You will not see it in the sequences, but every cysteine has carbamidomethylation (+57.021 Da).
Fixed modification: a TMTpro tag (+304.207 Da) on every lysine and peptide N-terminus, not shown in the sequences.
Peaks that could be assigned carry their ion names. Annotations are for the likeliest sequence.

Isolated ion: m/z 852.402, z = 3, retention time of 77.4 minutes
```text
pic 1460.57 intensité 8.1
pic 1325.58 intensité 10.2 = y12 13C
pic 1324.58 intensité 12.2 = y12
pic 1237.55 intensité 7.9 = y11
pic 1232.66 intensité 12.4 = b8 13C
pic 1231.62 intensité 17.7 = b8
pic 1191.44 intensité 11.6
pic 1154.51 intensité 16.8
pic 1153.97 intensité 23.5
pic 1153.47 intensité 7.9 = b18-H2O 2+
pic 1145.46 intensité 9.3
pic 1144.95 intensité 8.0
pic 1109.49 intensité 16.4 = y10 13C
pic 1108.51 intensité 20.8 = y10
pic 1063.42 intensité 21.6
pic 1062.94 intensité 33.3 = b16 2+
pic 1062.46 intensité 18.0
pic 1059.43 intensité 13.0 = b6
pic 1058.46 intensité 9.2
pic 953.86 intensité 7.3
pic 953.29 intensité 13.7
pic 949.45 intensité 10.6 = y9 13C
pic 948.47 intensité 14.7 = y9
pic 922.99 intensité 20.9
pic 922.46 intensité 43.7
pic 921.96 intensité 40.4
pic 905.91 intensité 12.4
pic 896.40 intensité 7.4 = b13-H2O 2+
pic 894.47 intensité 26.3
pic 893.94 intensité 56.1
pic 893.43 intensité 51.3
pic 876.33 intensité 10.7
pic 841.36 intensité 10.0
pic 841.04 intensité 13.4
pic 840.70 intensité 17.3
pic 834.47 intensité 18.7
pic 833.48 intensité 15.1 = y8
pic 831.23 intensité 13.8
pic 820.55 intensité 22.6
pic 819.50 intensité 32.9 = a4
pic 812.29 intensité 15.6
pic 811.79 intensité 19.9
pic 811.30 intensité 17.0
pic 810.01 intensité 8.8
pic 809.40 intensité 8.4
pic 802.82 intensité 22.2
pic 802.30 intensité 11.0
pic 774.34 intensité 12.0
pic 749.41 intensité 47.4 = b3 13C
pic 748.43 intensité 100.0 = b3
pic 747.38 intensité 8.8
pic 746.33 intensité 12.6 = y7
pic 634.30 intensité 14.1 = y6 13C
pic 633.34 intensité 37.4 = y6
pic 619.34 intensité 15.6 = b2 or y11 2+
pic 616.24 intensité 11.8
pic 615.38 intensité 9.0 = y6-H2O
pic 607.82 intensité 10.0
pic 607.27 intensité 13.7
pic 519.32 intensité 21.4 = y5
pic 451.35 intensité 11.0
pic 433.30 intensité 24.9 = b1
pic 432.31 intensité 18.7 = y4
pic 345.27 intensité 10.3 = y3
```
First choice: QWEVPDTASECDSLNSSIGR
Match confidence: 0.99
Calculated mass: 2554.1930 Da
Intensity explained: 45%
Backbone bonds with an ion: 13 of 19
Organism: Homo sapiens
Precursor neutral mass: 2554.184 Da

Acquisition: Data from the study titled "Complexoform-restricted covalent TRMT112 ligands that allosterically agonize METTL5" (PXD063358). This sample is of Homo sapiens origin. The sample: strain: Ramos; material: cells; extract: streptavidin enrichment of probe-labelled proteins (protein-directed ABPP); method: TMT multiplex, MS3, Orbitrap; multiplexed conditions: DMSO or competitors FWG-1A, FWG-1B, FWG-2A, FWG-2B (50 µM, 3 h) followed by alkyne probes FWG-3A, FWG-3B, FWG-4A, FWG-4B (10 µM, 1 h); fraction: 05. Protease used: trypsin. How were the ions fragmented? By CID. Fragments were measured at unit resolution, so match them within 0.5 m/z.